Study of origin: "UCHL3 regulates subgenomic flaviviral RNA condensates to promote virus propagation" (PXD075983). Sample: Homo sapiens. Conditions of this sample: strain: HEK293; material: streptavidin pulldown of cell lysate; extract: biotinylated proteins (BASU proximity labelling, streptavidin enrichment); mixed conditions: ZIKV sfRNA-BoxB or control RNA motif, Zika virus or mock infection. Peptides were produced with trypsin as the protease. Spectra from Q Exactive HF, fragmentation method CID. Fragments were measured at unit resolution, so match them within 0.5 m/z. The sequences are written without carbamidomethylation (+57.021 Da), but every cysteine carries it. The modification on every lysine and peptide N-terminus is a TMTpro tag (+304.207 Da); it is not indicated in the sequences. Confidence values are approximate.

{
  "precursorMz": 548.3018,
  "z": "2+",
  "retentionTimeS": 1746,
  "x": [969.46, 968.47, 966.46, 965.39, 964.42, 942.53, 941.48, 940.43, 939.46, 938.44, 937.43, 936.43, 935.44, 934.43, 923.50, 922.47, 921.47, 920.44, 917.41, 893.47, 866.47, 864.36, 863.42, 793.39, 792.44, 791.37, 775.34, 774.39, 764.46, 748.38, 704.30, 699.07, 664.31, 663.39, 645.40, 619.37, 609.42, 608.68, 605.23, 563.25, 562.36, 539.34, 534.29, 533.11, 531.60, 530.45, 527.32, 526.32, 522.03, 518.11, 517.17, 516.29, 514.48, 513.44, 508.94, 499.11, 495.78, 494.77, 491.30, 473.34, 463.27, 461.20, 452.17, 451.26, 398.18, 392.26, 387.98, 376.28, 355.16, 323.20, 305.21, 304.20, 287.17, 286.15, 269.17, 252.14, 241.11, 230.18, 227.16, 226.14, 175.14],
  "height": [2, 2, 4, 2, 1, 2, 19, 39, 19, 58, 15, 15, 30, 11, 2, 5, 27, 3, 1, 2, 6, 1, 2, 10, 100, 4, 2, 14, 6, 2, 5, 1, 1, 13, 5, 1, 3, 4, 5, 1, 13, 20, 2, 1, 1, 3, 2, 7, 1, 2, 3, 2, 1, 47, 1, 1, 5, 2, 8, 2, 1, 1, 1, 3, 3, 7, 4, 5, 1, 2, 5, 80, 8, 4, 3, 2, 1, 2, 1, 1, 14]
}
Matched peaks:
175.14,y1
304.20,y2
605.23,y5
704.30,y6
392.26,b1
491.30,b2
562.36,b3
663.39,b4
792.44,b5
921.47,b6
286.15,y2-H2O
287.17,y2-NH3
517.17,y4-NH3
473.34,b2-H2O
645.40,b4-H2O
774.39,b5-H2O
764.46,a5
539.34,precursor-H2O++
518.11,y4-NH3 isotope
563.25,b3 isotope
664.31,b4 isotope
775.34,b5-H2O isotope
793.39,b5 isotope
922.47,b6 isotope
Suggested sequence: SVATEER 99%
PTMs: only the fixed ones | Molecular formula: C39[13C]7H79N11[15N]2O17 | Intensity explained: 49% | Bonds covered: 6 of 6 | Protein: BAG family molecular chaperone regulator 3 (BAG3, O95817) | Location: 389-395 | Measured neutral mass: 1094.589 Da | Residues the ladder does not order: none